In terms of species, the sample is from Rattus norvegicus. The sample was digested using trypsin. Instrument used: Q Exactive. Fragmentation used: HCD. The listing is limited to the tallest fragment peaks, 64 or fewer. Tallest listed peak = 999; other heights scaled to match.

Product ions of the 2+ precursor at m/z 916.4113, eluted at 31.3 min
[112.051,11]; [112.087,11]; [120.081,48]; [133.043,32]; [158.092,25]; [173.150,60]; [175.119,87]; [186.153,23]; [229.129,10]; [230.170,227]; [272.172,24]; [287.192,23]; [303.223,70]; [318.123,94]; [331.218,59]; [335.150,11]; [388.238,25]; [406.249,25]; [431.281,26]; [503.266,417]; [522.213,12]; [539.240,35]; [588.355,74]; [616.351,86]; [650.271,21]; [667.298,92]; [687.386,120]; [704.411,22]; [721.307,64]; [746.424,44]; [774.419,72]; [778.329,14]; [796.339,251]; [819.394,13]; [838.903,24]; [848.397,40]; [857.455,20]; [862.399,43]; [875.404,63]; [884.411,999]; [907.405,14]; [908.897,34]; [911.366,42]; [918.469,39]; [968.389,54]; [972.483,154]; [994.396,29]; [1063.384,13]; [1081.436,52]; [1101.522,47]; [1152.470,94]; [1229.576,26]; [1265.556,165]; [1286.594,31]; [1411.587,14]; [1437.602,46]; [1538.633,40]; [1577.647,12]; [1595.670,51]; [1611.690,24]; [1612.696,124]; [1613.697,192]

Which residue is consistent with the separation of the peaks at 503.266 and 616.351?
A residue mass of 113.084, that of leucine or isoleucine (L/I), matches the observed gap of 113.085.

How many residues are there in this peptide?
14 residues.

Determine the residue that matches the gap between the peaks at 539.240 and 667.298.
They sit 128.058 apart, and that matches glutamine (Q) (residue mass 128.059).

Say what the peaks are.
175.119 → y1
335.150 → y2
539.240 → y4
667.298 → y5
796.339 → y6
911.366 → y7
331.218 → b1
388.238 → b2
503.266 → b3
616.351 → b4
687.386 → b5
774.419 → b6
158.092 → y1-NH3
318.123 → y2-NH3
522.213 → y4-NH3
650.271 → y5-NH3
778.329 → y6-H2O
1081.436 → y9-CH4SO
1152.470 → y10-CH4SO
1265.556 → y11-CH4SO
1437.602 → y13-CH4SO
857.455 → b7-CH4SO
972.483 → b8-CH4SO
1101.522 → b9-CH4SO
1229.576 → b10-CH4SO
303.223 → a1
588.355 → a4
746.424 → a6
884.411 → precursor-CH4SO++
907.405 → precursor-H2O++
112.087 → imm R-NH3
120.081 → imm F
133.043 → imm C(cam)
230.170 → tag ion

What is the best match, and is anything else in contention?
[+229.1629]-TGDIASM[+15.9949]DEQGFC[+57.0215]R (very strong, 99%)

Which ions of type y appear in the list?
y1, y2, y4, y5, y6 and y7.